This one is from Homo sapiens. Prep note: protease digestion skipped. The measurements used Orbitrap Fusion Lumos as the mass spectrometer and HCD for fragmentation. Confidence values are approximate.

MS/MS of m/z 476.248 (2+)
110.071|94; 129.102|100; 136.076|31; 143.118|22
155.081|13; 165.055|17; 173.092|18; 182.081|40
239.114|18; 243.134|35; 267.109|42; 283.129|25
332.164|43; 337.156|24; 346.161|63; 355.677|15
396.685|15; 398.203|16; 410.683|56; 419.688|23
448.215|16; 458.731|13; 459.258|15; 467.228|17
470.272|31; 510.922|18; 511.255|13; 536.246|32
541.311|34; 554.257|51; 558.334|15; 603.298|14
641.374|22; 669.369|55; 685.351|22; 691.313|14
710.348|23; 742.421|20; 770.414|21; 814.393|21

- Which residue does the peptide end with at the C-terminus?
  Y (tyrosine).

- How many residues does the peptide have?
  8 amino acid residues.

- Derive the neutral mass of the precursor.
  950.481 Da; that is (m/z − 1.00728) times 2.

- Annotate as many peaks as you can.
  y1+ +Y 182.081
y2+ +T 283.129
b4+ 470.272
b5+ +A 541.311
b6+ +Q 669.369
b7+ +T 770.414
a6+ 641.374
a7+ 742.421
immonium Y 136.076

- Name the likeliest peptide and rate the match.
  RLAEAQTY
Assignment confidence: 98%
Looks chimeric with: HESLSHEL (2+), giving b2+ 267.109, y3+ 398.203, b4+ 467.228, b5+ 554.257, y6+ 685.351, b6+ 691.313, y7+ 814.393